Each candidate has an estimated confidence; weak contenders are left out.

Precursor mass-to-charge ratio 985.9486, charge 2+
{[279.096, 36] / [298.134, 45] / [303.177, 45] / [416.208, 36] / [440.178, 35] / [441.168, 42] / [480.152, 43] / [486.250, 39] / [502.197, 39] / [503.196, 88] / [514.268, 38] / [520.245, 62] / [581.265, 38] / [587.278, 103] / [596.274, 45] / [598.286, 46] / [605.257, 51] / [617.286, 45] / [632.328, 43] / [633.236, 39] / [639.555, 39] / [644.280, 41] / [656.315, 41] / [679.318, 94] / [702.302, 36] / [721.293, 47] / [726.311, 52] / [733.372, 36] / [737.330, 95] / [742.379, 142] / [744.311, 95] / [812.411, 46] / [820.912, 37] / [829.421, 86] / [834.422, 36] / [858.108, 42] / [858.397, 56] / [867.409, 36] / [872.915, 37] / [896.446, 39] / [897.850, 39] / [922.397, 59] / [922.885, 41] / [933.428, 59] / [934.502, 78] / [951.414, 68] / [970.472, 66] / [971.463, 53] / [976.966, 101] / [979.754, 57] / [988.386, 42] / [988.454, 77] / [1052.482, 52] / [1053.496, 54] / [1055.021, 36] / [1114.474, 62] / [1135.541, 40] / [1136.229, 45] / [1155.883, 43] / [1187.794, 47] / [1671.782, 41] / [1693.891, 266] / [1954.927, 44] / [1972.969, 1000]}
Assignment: PMASDLELYDVTENSMR (confidence 75%)
Neutral mass: 1969.883 Da
Explained peaks:
{[279.096, 36] = unknown / [298.134, 45] = unknown / [303.177, 45] = unknown / [416.208, 36] = unknown / [440.178, 35] = unknown / [441.168, 42] = unknown / [480.152, 43] = unknown / [486.250, 39] = unknown / [502.197, 39] = b(5) / [503.196, 88] = unknown / [514.268, 38] = unknown / [520.245, 62] = unknown / [581.265, 38] = unknown / [587.278, 103] = unknown / [596.274, 45] = unknown / [598.286, 46] = unknown / [605.257, 51] = unknown / [617.286, 45] = unknown / [632.328, 43] = unknown / [633.236, 39] = unknown / [639.555, 39] = unknown / [644.280, 41] = unknown / [656.315, 41] = unknown / [679.318, 94] = unknown / [702.302, 36] = unknown / [721.293, 47] = unknown / [726.311, 52] = b(7)-H2O / [733.372, 36] = unknown / [737.330, 95] = y(6) / [742.379, 142] = unknown / [744.311, 95] = b(7) / [812.411, 46] = unknown / [820.912, 37] = unknown / [829.421, 86] = unknown / [834.422, 36] = unknown / [858.108, 42] = unknown / [858.397, 56] = unknown / [867.409, 36] = unknown / [872.915, 37] = unknown / [896.446, 39] = unknown / [897.850, 39] = unknown / [922.397, 59] = unknown / [922.885, 41] = unknown / [933.428, 59] = unknown / [934.502, 78] = unknown / [951.414, 68] = y(8) / [970.472, 66] = unknown / [971.463, 53] = unknown / [976.966, 101] = unknown / [979.754, 57] = unknown / [988.386, 42] = unknown / [988.454, 77] = unknown / [1052.482, 52] = unknown / [1053.496, 54] = unknown / [1055.021, 36] = unknown / [1114.474, 62] = y(9) / [1135.541, 40] = unknown / [1136.229, 45] = unknown / [1155.883, 43] = unknown / [1187.794, 47] = unknown / [1671.782, 41] = y(14) / [1693.891, 266] = unknown / [1954.927, 44] = unknown / [1972.969, 1000] = unknown}

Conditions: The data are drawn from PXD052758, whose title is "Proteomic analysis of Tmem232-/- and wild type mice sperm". The sample was taken from Mus musculus. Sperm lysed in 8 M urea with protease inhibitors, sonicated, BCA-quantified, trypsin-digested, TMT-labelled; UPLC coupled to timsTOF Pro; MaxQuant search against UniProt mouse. Sample conditions: material: sperm from caudal epididymis; time: 8 weeks old; multiplexed genotypes: Tmem232 knockout and wild type. The proteins had been digested by trypsin. Spectra were acquired on timsTOF Pro. Fragment m/z values are singly charged equivalents where a charge could be assigned, and as recorded otherwise.